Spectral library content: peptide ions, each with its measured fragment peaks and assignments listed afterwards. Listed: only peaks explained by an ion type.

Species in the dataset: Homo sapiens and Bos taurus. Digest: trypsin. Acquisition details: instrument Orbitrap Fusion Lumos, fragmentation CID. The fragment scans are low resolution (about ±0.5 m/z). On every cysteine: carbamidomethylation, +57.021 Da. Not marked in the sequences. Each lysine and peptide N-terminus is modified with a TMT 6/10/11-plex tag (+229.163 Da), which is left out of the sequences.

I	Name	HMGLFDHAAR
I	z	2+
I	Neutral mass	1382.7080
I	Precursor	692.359
mass/charge,RelativeIntensity,annotation
367.2,124,b1
454.3,922,y4
455.2,176,y4 isotope
498.2,65,b2
569.3,49,y5
668.3,60,b4
683.3,151,precursor-H2O^2+
716.3,48,y6
815.4,55,b5
886.3,139,y8
887.3,79,y8 isotope
930.3,999,b6
931.3,453,b6 isotope
1017.3,208,y9
1018.3,104,y9 isotope
1209.4,75,b9
1210.4,51,b9 isotope
//
Confidence: 99%

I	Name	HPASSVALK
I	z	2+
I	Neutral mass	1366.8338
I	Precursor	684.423
mass/charge,RelativeIntensity,annotation
339.2,125,a1
367.2,404,b1
368.2,54,b1 isotope
376.2,125,y1
377.2,36,y1 isotope
489.3,56,y2
560.4,102,y3
561.3,45,y3 isotope
622.3,32,b4
659.3,43,y4
746.4,46,y5
808.3,39,b6
833.4,49,y6
879.4,45,b7
880.3,32,b7 isotope
992.4,52,b8
1001.5,999,y8
1002.5,620,y8 isotope
//
Confidence: 99%

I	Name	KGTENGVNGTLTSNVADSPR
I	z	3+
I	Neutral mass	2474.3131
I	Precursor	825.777
mass/charge,RelativeIntensity,annotation
359.2,464,y3
360.1,85,y3 isotope
437.7,108,b4^2+
494.7,110,b5^2+
523.3,251,b6^2+
545.2,126,y5
559.2,190,a1
572.8,293,b7^2+
629.8,278,b8^2+
644.2,88,y6 or b2
658.3,145,b9^2+
709.3,350,b10^2+
758.3,151,y7
765.8,277,b11^2+
845.3,264,y8
846.3,157,y8 isotope
916.4,110,y18^2+ or b14^2+
946.3,459,y9
947.3,315,y9 isotope
966.4,202,b15^2+
1058.9,440,b17^2+
1059.4,999,y10
1144.5,105,b7
1160.4,223,y11
1217.4,187,y12
1218.4,122,y12 isotope
1331.4,210,y13
1332.4,180,y13 isotope
//
Confidence: 99%

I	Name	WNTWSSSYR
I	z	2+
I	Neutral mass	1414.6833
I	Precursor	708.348
mass/charge,RelativeIntensity,annotation
416.2,314,b1
530.2,188,b2
599.2,187,y5
631.3,325,b3
699.2,423,precursor-H2O^2+
785.2,280,y6
817.3,219,b4
886.2,260,y7
904.3,414,b5
991.3,212,b6
1000.3,999,y8
1001.4,493,y8 isotope
1078.3,323,b7
//
Confidence: 99%

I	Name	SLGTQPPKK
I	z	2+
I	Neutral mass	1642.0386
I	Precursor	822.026
mass/charge,RelativeIntensity,annotation
317.2,46,b1
376.3,61,y1
430.3,55,b2
464.4,119,y4^2+
487.3,49,b3
560.3,31,a4
588.3,110,b4
589.3,26,b4 isotope
607.5,34,y7^2+
664.0,79,y8^2+
688.4,103,a5
698.3,145,b5-H2O
716.4,601,b5
717.3,177,b5 isotope
733.5,51,y2
830.4,62,y3
831.5,27,y3 isotope
927.5,999,y4
928.5,387,y4 isotope
1038.5,72,y5-NH3
1039.5,28,y5-NH3 isotope
1055.5,33,y5
1156.6,35,y6
1213.5,91,y7
1214.6,49,y7 isotope
1267.6,32,b8
1326.6,34,y8
//
Confidence: 99%